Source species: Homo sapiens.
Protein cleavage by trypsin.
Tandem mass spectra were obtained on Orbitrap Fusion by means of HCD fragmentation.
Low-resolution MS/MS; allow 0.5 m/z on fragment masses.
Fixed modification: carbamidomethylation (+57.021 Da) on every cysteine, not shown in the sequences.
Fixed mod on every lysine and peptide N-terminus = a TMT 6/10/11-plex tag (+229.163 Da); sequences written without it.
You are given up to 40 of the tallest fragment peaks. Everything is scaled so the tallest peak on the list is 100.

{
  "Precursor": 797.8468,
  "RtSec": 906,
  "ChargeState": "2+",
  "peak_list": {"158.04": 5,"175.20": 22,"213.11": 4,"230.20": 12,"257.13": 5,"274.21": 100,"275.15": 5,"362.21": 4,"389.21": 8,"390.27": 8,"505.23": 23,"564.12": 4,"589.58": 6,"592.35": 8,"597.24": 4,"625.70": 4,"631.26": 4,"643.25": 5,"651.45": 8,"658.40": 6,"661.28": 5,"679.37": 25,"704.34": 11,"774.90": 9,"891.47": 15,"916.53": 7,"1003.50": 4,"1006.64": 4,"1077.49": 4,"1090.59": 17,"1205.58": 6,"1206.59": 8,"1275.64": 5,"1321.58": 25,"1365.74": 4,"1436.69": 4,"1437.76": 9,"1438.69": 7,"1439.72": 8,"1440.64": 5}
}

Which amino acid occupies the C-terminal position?
Arginine, R.

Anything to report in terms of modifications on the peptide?
Yes, this peptide carries formylation on S7.

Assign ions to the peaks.
175.20 -> y1 +R, 274.21 -> y2 +V, 389.21 -> y3 +D, 704.34 -> y6 +S(+27.99)AE, 916.53 -> y8 +PD, 1003.50 -> y9 +S, 1090.59 -> y10 +S, 1205.58 -> y11 +D, 390.27 -> b1 +C, 505.23 -> b2 +D, 592.35 -> b3 +S, 679.37 -> b4 +S, 891.47 -> b6 +PD, 1006.64 -> b7 +S(+27.99), 1077.49 -> b8 +A, 1206.59 -> b9 +E, 1321.58 -> b10 +D, 661.28 -> b4-H2O, 362.21 -> a1, 651.45 -> a4

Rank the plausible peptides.
CDSSPDS(+27.99)AEDVR (highly likely, 90%)

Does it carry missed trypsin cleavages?
No missed sites.

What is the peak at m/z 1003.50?
Peak m/z 1003.50 -> y9: the last 9 residues (SPDSAEDVR), charge 1+.

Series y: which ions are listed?
y1, y2, y3, y6, y8, y9, y10 and y11.

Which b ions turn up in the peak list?
b1, b2, b3, b4, b6, b7, b8, b9 and b10.